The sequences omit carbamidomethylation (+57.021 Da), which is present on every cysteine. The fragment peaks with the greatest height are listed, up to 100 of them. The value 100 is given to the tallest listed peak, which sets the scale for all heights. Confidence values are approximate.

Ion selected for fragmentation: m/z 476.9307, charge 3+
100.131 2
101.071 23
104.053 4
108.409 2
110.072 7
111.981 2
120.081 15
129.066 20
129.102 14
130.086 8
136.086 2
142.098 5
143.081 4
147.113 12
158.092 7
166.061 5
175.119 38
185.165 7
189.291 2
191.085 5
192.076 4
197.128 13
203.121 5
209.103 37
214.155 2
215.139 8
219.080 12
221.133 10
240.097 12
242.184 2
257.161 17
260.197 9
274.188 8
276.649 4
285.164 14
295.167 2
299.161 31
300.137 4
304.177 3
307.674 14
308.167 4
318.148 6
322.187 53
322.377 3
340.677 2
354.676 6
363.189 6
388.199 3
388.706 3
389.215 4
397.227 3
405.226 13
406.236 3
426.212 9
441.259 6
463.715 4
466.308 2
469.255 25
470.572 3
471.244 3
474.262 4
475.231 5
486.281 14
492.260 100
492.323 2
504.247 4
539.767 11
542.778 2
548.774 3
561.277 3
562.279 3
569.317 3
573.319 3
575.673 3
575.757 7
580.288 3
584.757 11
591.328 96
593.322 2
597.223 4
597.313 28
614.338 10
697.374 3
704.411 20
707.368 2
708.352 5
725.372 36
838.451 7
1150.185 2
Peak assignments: y1 +R (175.119); y2 +V (274.188); y3 +M (405.226); y4 +S (492.260); y5 +V (591.328); y6 +L (704.411); b2 +AH (209.103); b3 +L (322.187); b4 +F (469.255); b5 +Q (597.313); b5^2+ (299.161); b6 +Q (725.372); b6^2+ (363.189); b7 +L (838.451); y1-NH3 (158.092); y2-NH3 (257.161); y3-NH3 (388.199); y4-NH3 (475.231); y5-H2O (573.319); b3-H2O (304.177); b5-NH3 (580.288); b6-H2O (707.368); b6-NH3 (708.352); b6-NH3^2+ (354.676); a4 (441.259); a5 (569.317); a6 (697.374); int. SM-CO (191.085); int. SM (219.080); int. VSM-H2O (300.137); int. VSM (318.148); int. LFQ (389.215); immonium Q (101.071); immonium M (104.053); immonium H (110.072); immonium F (120.081)
Peptide: AHLFQQLVSMVR (very high)
PTMs: none
Elemental formula: C64H105N19O16S
Theoretical neutral mass: 1427.7707 Da
Error: -0.3 ppm
Explained intensity: 68%
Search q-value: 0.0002
Precursor neutral mass: 1427.770 Da

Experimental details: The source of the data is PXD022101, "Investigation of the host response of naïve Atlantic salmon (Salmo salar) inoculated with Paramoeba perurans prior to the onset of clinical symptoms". The sample was obtained from Salmo salar. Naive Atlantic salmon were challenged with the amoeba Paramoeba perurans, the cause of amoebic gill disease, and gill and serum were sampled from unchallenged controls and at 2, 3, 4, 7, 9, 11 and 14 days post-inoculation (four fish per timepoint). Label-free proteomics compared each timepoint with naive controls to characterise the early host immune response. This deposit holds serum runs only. The peptides come from proteins digested with trypsin. Spectra from Q Exactive, fragmentation method HCD.